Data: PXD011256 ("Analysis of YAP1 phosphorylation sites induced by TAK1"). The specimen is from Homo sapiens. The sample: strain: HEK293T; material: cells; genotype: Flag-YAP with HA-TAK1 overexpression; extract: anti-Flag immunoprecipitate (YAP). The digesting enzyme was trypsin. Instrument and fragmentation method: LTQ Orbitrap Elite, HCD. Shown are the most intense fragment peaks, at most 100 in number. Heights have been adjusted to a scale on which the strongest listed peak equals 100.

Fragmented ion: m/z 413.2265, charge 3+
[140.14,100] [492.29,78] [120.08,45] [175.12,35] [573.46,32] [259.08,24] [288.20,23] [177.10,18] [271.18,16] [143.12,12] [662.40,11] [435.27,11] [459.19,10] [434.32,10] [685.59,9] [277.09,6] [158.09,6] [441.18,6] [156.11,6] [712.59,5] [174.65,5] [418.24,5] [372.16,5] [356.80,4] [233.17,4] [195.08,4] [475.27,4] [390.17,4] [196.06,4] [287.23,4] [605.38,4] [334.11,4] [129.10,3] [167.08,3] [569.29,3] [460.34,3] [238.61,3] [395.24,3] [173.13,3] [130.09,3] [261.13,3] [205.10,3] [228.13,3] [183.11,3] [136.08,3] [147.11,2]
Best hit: EM(+15.99)LSVGLGFLR (firm, 99%)
Mods: oxidation on M2; Theoretical neutral mass: 1236.6536 Da; Precursor error: +3.2 ppm; Explained intensity: 57%; Bonds covered: 8 of 10; From protein: Protein LYRIC (MTDH, Q86UE4); Residues: 23-33; Stretches of unproven order: E1-M2, S4-V5
Peaks accounted for: 492.29: y4; 120.08: imm F; 175.12: y1; 259.08: b2-H2O; 288.20: y2; 177.10: int(GF-CO); 271.18: y2-NH3; 662.40: y6; 435.27: y3; 459.19: b4-H2O; 277.09: b2; 158.09: y1-NH3; 418.24: y3-NH3; 372.16: b3-H2O; 475.27: y4-NH3; 390.17: b3; 605.38: y5; 569.29: b6-CH4SO; 261.13: int(M(+15.99)L); 205.10: int(GF)